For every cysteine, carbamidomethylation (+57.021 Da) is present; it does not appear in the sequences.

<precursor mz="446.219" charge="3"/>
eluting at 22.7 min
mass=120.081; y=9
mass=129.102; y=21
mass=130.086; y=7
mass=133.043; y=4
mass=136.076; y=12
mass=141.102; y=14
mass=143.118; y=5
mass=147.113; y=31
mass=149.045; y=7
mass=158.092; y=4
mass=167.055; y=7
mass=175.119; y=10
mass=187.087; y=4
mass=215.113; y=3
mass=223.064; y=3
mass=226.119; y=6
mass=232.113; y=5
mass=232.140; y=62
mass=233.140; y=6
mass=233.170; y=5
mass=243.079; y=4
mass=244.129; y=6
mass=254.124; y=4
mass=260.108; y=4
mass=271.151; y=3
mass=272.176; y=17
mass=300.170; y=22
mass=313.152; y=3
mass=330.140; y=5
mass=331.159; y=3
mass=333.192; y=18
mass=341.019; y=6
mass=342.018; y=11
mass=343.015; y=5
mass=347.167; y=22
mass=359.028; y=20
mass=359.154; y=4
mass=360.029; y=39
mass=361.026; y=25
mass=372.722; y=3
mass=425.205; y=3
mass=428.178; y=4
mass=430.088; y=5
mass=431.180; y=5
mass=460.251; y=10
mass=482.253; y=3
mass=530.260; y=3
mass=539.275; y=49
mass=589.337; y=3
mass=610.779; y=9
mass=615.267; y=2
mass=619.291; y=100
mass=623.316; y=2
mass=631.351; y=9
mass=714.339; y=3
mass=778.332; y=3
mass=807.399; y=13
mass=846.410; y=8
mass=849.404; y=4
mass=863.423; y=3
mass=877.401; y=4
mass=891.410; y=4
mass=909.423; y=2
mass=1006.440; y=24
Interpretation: VCNRPSYLN(deam)GR
Est. probability: 0.99
Chemical formula: C55H89N19O18S
Cleavages seen: 9 of 10
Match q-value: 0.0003
Observed mass: 1335.635 Da
Stretches of unproven order: P5-S6
Fragment annotation:
mz,ion
133.043,imm. C(cam)
136.076,imm. Y
158.092,y1-NH3
175.119,y1
215.113,y2-NH3
232.113,a2
232.140,y2
260.108,b2
271.151,internal NR
330.140,y3-NH3
347.167,y3
431.180,internal CNR
460.251,y4
482.253,y8++
539.275,y9++
610.779,y10-NH3++
619.291,y10++
623.316,y5
714.339,b6
807.399,y7
849.404,a7
877.401,b7

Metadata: The sample is from Dicentrarchus labrax. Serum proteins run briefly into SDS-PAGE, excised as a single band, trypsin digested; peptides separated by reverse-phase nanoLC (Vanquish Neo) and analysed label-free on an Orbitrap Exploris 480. Recorded for this sample: material: blood serum. The sample was digested using trypsin. Acquisition instrument: Orbitrap Exploris 480.